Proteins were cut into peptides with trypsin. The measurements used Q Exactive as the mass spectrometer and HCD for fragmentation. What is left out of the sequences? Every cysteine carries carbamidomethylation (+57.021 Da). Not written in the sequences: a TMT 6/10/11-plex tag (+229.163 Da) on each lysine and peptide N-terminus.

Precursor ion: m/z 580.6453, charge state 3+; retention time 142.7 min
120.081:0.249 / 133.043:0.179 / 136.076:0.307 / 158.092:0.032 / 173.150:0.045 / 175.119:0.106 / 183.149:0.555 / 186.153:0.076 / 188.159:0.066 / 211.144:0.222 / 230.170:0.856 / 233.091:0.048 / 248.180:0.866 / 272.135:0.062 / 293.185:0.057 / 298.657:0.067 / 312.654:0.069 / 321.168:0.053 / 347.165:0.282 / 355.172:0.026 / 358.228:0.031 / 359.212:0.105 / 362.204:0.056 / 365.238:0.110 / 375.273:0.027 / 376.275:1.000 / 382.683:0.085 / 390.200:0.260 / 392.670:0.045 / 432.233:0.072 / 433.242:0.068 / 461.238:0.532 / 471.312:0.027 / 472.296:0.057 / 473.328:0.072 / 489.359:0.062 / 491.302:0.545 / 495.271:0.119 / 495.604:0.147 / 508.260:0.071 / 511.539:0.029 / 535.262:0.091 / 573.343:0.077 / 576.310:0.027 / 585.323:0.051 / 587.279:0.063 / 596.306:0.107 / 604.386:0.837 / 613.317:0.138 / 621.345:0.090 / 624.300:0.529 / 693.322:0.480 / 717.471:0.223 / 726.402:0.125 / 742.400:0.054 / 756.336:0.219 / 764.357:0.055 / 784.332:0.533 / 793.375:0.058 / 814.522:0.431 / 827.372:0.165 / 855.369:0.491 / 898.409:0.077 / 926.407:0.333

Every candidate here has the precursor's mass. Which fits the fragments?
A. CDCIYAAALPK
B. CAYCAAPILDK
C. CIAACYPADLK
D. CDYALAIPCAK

B - CAYCAAPILDK. Matched b and y ions per candidate: 3 for A, 11 for B, 4 for C and 2 for D.

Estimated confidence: 99%
What each peak is: 133.043 (immonium C(cam)); 136.076 (immonium Y); 183.149 (PI-CO internal); 211.144 (PI internal); 230.170 (cleaved tag); 362.204 (a1); 376.275 (y1); 390.200 (b1); 433.242 (a2); 461.238 (b2); 491.302 (y2); 596.306 (a3); 604.386 (y3); 624.300 (b3); 717.471 (y4); 756.336 (a4); 784.332 (b4); 814.522 (y5); 827.372 (a5); 855.369 (b5); 898.409 (a6); 926.407 (b6)